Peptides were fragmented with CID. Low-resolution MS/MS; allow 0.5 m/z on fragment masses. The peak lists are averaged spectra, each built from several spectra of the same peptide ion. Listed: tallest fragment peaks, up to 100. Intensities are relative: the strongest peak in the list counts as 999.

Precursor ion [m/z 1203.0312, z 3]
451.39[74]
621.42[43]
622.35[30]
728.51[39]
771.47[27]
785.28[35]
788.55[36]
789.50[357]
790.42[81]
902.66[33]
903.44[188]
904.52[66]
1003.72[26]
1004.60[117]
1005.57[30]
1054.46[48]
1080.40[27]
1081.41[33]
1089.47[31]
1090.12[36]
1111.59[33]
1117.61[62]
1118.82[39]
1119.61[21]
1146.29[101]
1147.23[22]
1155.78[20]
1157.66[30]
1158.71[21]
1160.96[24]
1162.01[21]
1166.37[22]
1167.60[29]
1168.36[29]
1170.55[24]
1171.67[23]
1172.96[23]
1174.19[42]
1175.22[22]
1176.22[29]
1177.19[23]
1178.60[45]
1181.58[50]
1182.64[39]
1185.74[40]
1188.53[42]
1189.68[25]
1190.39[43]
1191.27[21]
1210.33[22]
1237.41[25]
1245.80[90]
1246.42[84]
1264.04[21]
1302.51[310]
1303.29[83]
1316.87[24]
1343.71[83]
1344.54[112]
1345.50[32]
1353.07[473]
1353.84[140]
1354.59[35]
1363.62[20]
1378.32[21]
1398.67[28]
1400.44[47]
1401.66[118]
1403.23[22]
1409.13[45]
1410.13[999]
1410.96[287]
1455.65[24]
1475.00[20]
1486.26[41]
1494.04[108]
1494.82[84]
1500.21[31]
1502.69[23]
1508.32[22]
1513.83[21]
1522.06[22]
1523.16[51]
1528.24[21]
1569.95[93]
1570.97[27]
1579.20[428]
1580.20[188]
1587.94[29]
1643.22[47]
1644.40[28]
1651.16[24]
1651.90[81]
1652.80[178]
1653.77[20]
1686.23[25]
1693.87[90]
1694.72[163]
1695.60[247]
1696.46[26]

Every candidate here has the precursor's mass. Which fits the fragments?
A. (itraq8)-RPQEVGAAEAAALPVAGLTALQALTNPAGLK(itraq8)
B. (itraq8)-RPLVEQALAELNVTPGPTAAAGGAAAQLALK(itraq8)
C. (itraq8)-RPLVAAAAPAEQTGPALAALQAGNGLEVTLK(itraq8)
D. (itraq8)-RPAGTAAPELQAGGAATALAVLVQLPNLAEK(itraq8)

A

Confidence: 0.99
Labelled peaks: 451.39 -> y1 | 621.42 -> y3 | 789.50 -> y5 | 903.44 -> y6 | 1004.60 -> y7 | 1117.61 -> y8 | 1316.87 -> y10 | 1455.65 -> b12 | 1003.72 -> b18(2+) | 1146.29 -> b21(2+) | 1210.33 -> b22(2+) | 1245.80 -> b23(2+) | 1302.51 -> b24(2+) | 1353.07 -> b25(2+) | 1410.13 -> b26(2+) | 1494.04 -> b28(2+) | 1579.20 -> b30(2+) | 1343.71 -> b25-H2O(2+) | 1569.95 -> b30-H2O(2+) | 790.42 -> y5+i | 904.52 -> y6+i | 1005.57 -> y7+i